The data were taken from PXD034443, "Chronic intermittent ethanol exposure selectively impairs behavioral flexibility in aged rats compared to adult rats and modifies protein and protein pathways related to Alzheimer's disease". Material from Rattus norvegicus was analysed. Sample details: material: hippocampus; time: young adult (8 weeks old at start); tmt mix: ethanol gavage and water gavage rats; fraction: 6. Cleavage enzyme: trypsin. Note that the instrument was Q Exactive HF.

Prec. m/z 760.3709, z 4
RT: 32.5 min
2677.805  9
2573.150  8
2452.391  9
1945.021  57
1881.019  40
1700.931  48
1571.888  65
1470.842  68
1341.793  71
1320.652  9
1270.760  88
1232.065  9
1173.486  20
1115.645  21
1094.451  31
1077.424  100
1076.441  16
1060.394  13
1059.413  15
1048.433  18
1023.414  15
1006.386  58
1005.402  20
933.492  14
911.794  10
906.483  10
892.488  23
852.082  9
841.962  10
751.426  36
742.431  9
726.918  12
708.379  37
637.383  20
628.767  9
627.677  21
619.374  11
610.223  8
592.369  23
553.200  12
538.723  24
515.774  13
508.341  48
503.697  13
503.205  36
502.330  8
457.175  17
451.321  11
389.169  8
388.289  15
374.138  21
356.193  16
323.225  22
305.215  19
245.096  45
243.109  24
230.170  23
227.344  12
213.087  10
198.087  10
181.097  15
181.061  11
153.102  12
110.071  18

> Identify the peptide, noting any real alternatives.
QNLEGDHNDAPM(+15.99)ETEASK(+304.21)NEGK(+304.21), fairly confident

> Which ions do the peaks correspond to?
451.321: y1, 508.341: y2, 637.383: y3, 751.426: y4, 592.369: y5++, 1270.760: y6, 1341.793: y7, 1470.842: y8, 1571.888: y9, 1700.931: y10, 1945.021: y12, 852.082: y18+++, 243.109: b2, 356.193: b3, 1023.414: b9, 1094.451: b10, 619.374: y3-H2O, 726.918: y8-H2O++, 841.962: y10-H2O++, 1881.019: y12-CH4SO, 1005.402: b9-H2O, 1006.386: b9-NH3, 503.205: b9-H2O++, 503.697: b9-NH3++, 1076.441: b10-H2O, 1077.424: b10-NH3, 538.723: b10-H2O++, 1173.486: b11-H2O, 245.096: internal-PM(+15.99), 374.138: internal-PM(+15.99)E, 389.169: internal-TEAS, 110.071: imm(H), 305.215: cleaved tag

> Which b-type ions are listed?
b2, b3, b9 and b10.

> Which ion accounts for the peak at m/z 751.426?
m/z 751.426, ion y4, the last 4 residues (NEGK), charge 1+.